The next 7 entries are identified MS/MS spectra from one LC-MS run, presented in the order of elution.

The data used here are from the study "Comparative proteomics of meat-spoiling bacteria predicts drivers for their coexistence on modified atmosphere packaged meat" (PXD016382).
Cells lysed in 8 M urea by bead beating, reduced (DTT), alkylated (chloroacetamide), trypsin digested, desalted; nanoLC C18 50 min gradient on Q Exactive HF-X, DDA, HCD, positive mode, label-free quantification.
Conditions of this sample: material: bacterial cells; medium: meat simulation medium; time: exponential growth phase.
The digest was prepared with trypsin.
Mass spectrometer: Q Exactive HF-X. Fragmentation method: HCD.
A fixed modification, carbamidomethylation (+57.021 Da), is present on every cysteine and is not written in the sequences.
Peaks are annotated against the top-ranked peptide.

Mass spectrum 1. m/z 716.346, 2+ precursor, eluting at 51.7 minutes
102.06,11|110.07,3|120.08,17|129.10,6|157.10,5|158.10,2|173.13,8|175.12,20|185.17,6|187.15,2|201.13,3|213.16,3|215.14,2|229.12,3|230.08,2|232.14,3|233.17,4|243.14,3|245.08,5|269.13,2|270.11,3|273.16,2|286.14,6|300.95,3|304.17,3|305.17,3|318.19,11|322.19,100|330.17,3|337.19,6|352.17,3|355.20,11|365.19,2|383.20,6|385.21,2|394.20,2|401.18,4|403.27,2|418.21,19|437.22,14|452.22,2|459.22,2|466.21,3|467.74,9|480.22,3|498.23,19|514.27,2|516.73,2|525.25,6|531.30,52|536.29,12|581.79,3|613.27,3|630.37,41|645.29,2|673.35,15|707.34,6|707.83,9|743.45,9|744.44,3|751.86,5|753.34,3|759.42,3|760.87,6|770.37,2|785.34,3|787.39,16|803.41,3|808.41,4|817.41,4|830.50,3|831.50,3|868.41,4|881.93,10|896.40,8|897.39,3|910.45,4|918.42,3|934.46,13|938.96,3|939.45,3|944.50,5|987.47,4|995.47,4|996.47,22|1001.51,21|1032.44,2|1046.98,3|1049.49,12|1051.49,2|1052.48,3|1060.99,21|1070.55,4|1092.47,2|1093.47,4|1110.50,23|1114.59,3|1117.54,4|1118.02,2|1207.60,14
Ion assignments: 175.12 y1 +R; 322.19 y2 +F; 437.22 y3 +D; 536.29 y4 +V; 673.35 y5 +H; 787.39 y6 +N; 394.20 y6^2; 934.46 y7 +F; 467.74 y7^2; 1049.49 y8 +D; 525.25 y8^2; 581.79 y9^2 +L; 270.11 b3 +(pyro)-QGT; 383.20 b4 +L; 498.23 b5 +D; 645.29 b6 +F; 896.40 b8 +NH; 995.47 b9 +V; 1110.50 b10 +D; 158.10 y1-NH3; 305.17 y2-NH3; 770.37 y6-NH3; 459.22 y7-NH3^2; 516.73 y8-NH3^2; 365.19 b4-H2O; 480.22 b5-H2O; 1093.47 b10-NH3; 355.20 a4; 868.41 a8; 707.34 prec-H2O^2; 707.83 prec-NH3^2; 187.15 int TL-CO; 201.13 int LD-CO; 215.14 int TL; 229.12 int LD; 330.17 int TLD; 352.17 int HVD; 466.21 int NHVD; 110.07 immonium H; 120.08 immonium F
Ranked matches:
1. (pyro)-QGTLDFNHVDFR - 99%
Molecular formula: C64H90N18O20
Calculated mass: 1430.6579 Da
Backbone bonds with an ion: 9 of 11
Further peaks fit a co-eluting peptide: GVEVWLDRDHPESIEGGDELVLNER (4+), giving 157.10 b2; 286.14 b3; 304.17 y2; 385.21 b4; 418.21 y3; 531.30 y4; 630.37 y5; 743.45 y6; 1207.60 b10

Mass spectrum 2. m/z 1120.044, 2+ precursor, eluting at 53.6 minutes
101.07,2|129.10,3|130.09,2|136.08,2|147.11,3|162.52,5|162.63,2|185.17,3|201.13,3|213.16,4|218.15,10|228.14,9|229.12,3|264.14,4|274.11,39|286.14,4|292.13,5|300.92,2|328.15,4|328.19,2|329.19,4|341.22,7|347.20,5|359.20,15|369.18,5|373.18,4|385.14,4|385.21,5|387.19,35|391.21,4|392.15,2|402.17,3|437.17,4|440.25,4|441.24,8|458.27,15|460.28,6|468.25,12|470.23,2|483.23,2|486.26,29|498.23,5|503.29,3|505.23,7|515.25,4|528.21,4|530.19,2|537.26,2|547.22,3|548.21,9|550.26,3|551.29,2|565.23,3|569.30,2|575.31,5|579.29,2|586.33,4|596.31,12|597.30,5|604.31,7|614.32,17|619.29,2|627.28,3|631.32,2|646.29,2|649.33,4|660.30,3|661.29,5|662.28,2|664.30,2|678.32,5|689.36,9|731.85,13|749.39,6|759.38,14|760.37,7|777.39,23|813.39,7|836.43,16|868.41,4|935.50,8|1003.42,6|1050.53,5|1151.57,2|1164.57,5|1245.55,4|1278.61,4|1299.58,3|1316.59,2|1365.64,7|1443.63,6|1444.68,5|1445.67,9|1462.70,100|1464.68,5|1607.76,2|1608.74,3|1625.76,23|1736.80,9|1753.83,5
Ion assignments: 147.11 y1 +K; 218.15 y2 +A; 347.20 y3 +E; 460.28 y4 +L; 575.31 y5 +D; 689.36 y6 +N; 836.43 y7 +F; 935.50 y8 +V; 1050.53 y9 +D; 1164.57 y10 +N; 1278.61 y11 +N; 1365.64 y12 +S; 1462.70 y13 +P; 731.85 y13^2; 1625.76 y14 +Y; 813.39 y14^2; 1753.83 y15 +Q; 274.11 b3 +TGD; 387.19 b4 +L; 486.26 b5 +V; 614.32 b6 +Q; 777.39 b7 +Y; 129.10 y1-H2O; 130.09 y1-NH3; 201.13 y2-NH3; 329.19 y3-H2O; 1444.68 y13-H2O; 1445.67 y13-NH3; 1607.76 y14-H2O; 1608.74 y14-NH3; 1736.80 y15-NH3; 868.41 y15-H2O^2; 369.18 b4-H2O; 468.25 b5-H2O; 596.31 b6-H2O; 597.30 b6-NH3; 759.38 b7-H2O; 760.37 b7-NH3; 359.20 a4; 458.27 a5; 586.33 a6; 749.39 a7; 185.17 int LV-CO; 213.16 int LV; 228.14 int VQ; 229.12 int DL; 264.14 int QY-CO; 286.14 int GDL; 292.13 int QY; 328.19 int DLV; 341.22 int LVQ; 385.21 int GDLV; 391.21 int VQY; 528.21 int PSNND; 627.28 int PSNNDV; 101.07 immonium Q; 136.08 immonium Y
Ranked matches:
1. TGDLVQYPSNNDVFNDLEAK - 99%
Molecular formula: C97H147N25O36
Calculated mass: 2238.0441 Da
Backbone bonds with an ion: 17 of 19

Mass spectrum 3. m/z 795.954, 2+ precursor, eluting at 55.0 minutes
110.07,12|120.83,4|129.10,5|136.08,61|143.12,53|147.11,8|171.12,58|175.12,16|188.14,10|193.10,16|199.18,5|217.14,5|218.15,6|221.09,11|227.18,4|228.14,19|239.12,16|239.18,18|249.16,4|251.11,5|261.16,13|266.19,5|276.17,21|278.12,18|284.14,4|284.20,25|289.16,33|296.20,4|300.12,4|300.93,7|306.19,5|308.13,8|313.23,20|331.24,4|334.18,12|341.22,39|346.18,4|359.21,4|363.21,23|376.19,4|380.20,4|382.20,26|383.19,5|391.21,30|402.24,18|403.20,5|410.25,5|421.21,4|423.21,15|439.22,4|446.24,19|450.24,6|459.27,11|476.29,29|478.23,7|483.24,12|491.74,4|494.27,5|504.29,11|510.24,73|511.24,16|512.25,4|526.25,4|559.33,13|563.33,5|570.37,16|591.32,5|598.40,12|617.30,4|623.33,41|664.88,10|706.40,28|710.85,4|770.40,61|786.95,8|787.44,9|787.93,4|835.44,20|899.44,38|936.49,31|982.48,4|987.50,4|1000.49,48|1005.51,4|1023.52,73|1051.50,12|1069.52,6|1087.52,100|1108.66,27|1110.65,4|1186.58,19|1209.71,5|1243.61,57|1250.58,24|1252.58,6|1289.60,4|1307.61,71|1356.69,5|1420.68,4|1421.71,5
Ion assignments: 147.11 y1 +K; 218.15 y2 +A; 331.24 y3 +L; 598.40 y6 +PGL; 1108.66 y10; 1209.71 y11 +T; 382.20 b3 +MIH; 483.24 b4 +T; 129.10 y1-H2O; 313.23 y3-H2O; 664.88 y12-H2O^2; 217.14 a2; 786.95 prec-H2O^2; 787.44 prec-NH3^2; 110.07 immonium H
Ranked matches:
1. MIHTPWLNPGLLAK - 90%
Molecular formula: C75H119N19O17S
Calculated mass: 1589.8752 Da
Backbone bonds with an ion: 6 of 13
Further peaks fit a co-eluting peptide: GLIGYSTEFLSM(ox)TR (2+), giving 171.12 b2; 175.12 y1; 276.17 y2; 284.20 b3; 341.22 b4; 423.21 y3; 510.24 y4; 591.32 b6; 623.33 y5; 770.40 y6; 899.44 y7; 1000.49 y8; 1087.52 y9; 1250.58 y10; 1307.61 y11

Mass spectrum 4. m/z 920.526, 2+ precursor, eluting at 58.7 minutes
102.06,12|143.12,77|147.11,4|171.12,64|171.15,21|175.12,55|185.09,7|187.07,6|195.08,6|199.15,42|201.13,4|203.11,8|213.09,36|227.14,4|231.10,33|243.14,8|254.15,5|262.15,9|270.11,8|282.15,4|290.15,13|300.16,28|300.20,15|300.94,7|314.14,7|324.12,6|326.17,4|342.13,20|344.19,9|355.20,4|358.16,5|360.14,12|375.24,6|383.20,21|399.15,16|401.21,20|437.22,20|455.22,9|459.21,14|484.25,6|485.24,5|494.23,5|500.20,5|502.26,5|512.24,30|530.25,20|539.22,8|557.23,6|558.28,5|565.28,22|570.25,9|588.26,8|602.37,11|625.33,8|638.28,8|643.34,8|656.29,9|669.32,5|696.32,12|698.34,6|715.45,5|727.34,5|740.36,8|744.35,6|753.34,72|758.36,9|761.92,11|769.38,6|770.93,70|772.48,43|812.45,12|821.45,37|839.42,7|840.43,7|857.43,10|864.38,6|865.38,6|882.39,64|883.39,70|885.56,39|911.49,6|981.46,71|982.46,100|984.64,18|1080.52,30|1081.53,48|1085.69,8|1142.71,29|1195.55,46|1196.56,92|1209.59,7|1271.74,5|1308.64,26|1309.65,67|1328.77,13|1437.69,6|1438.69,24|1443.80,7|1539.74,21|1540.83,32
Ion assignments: 175.12 y1 +R; 262.15 y2 +S; 375.24 y3 +L; 602.37 y5 +NL; 715.45 y6 +L; 772.48 y7 +G; 885.56 y8 +I; 1085.69 y10 +TV; 1142.71 y11 +G; 1271.74 y12 +E; 1328.77 y13 +G; 1443.80 y14 +D; 770.93 y15^2 +P; 821.45 y16^2 +T; 199.15 b2 +VV; 300.20 b3 +T; 761.92 y15-H2O^2; 812.45 y16-H2O^2; 171.15 a2; 270.11 int PDG; 314.14 int TPD; 399.15 int PDGE; 557.23 int PDGEGT; 102.06 immonium E
Ranked matches:
1. VVTPDGEGTVIGLNLLSR - 99%
Molecular formula: C80H138N22O27
Calculated mass: 1839.0102 Da
Backbone bonds with an ion: 14 of 17
Further peaks fit a co-eluting peptide: GIETELDVVEGMQFDR (2+), giving 171.12 b2; 290.15 y2; 300.16 b3; 401.21 b4; 437.22 y3; 530.25 b5; 565.28 y4; 643.34 b6; 696.32 y5; 753.34 y6; 758.36 b7; 857.43 b8; 882.39 y7; 981.46 y8; 1080.52 y9; 1195.55 y10; 1308.64 y11; 1437.69 y12

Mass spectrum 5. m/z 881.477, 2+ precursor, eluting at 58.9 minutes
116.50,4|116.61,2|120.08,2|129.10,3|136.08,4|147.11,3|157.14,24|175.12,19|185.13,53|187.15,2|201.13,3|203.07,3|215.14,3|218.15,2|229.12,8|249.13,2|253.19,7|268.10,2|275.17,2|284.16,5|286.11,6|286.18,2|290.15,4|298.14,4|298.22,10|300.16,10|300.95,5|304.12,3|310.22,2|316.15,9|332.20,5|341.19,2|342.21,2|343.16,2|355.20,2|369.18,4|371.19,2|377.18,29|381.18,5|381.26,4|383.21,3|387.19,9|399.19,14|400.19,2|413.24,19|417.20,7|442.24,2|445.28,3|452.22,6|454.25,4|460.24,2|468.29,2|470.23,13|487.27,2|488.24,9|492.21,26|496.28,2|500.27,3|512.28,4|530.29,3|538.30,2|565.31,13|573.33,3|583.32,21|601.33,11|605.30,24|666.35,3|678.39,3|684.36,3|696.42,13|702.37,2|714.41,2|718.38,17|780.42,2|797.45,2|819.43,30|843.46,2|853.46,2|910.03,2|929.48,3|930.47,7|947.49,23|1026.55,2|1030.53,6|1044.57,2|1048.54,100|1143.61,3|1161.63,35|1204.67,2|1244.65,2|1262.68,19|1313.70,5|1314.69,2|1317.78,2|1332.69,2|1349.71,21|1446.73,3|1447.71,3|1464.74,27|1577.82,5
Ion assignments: 175.12 y1 +R; 290.15 y2 +D; 377.18 y3 +S; 492.21 y4 +D; 605.30 y5 +L; 718.38 y6 +L; 819.43 y7 +T; 947.49 y8 +Q; 1048.54 y9 +T; 1161.63 y10 +I; 1262.68 y11 +T; 1349.71 y12 +S; 1464.74 y13 +D; 1577.82 y14 +I; 185.13 b2 +LA; 298.22 b3 +I; 413.24 b4 +D; 500.27 b5 +S; 601.33 b6 +T; 714.41 b7 +I; 1044.57 b10 +TQT; 929.48 y8-H2O; 930.47 y8-NH3; 1030.53 y9-H2O; 1143.61 y10-H2O; 1244.65 y11-H2O; 1332.69 y12-NH3; 666.35 y12-H2O^2; 1446.73 y13-H2O; 1447.71 y13-NH3; 583.32 b6-H2O; 797.45 b8-H2O; 1026.55 b10-H2O; 157.14 a2; 573.33 a6; 187.15 int TI-CO; 201.13 int ID-CO; 203.07 int DS; 215.14 int TI; 229.12 int ID; 286.11 int DST-H2O; 298.14 int IDS-H2O; 300.16 int AID; 304.12 int DST; 316.15 int IDS; 342.21 int LLD; 387.19 int AIDS; 417.20 int IDST
Ranked matches:
1. LAIDSTITQTLLDSDR - 99%
Molecular formula: C74H128N20O29
Calculated mass: 1760.9156 Da
Backbone bonds with an ion: 14 of 15

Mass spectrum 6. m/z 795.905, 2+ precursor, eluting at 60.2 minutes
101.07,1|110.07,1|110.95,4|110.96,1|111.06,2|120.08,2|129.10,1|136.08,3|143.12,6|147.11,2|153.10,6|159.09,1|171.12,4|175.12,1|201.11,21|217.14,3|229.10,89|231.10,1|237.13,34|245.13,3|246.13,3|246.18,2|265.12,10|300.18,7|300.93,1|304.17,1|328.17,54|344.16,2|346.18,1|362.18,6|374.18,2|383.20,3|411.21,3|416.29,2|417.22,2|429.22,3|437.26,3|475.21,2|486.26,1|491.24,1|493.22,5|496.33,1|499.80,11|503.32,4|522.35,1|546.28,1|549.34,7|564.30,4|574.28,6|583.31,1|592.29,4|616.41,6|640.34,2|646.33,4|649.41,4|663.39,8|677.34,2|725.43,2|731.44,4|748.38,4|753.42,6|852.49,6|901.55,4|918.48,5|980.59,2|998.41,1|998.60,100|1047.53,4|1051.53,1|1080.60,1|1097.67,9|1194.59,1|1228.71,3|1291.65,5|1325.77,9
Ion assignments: 175.12 y1 +R; 304.17 y2 +E; 677.34 y5 +IME; 748.38 y6 +A; 918.48 y8 +GL; 1047.53 y9 +E; 1194.59 y10 +F; 1291.65 y11 +P; 646.33 y11^2; 171.12 b2 +GI; 153.10 b2-H2O; 143.12 a2; 120.08 immonium F
Ranked matches:
1. GIEPFEGLAIMEER - 90%
Molecular formula: C70H111N17O23S
Calculated mass: 1589.7759 Da
Backbone bonds with an ion: 9 of 13
Further peaks fit a co-eluting peptide: TYPMVPGIDLSGIVK (2+), giving 147.11 y1; 246.18 y2; 265.12 b2; 362.18 b3; 416.29 y4; 493.22 b4; 503.32 y5; 592.29 b5; 616.41 y6; 731.44 y7; 901.55 y9; 998.60 y10; 1097.67 y11; 1228.71 y12; 1325.77 y13

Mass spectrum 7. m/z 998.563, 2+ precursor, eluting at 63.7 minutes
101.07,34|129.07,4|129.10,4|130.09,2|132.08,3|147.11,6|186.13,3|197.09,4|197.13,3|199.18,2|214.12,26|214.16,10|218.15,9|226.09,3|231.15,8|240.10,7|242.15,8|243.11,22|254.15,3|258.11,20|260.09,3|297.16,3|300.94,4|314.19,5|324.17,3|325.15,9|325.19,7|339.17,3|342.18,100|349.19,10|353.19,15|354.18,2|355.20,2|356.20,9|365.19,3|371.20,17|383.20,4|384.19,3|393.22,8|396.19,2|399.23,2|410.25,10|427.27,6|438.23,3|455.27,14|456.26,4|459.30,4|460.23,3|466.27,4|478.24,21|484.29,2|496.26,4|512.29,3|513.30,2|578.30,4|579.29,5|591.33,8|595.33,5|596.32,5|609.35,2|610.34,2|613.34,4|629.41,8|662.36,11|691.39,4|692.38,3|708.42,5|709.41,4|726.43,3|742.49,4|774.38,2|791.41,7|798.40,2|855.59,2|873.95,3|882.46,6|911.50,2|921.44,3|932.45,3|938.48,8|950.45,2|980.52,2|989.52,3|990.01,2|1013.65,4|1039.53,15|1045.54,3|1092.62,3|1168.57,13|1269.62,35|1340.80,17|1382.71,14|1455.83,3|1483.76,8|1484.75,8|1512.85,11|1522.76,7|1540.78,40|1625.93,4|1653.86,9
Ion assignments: 147.11 y1 +K; 218.15 y2 +A; 459.30 y4 +LQ; 629.41 y6 +GL; 742.49 y7 +I; 1013.65 y10 +SAI; 1340.80 y13 +PTE; 1455.83 y14 +D; 1512.85 y15 +G; 1625.93 y16 +I; 258.11 b2 +EQ; 371.20 b3 +I; 129.10 y1-H2O; 130.09 y1-NH3; 240.10 b2-H2O; 353.19 b3-H2O; 466.27 b4-H2O; 101.07 immonium Q
Ranked matches:
1. EQIIGDPTESAIIGLLQAK - 99%
Molecular formula: C88H150N22O30
Calculated mass: 1995.0888 Da
Backbone bonds with an ion: 11 of 18
Further peaks fit a co-eluting peptide: VNQIGTLTETFEAIEMAK (2+), giving 214.12 b2; 342.18 b3; 349.19 y3; 455.27 b4; 478.24 y4; 512.29 b5; 591.33 y5; 613.34 b6; 662.36 y6; 726.43 b7; 791.41 y7; 938.48 y8; 1039.53 y9; 1168.57 y10; 1269.62 y11; 1382.71 y12; 1483.76 y13; 1540.78 y14; 1653.86 y15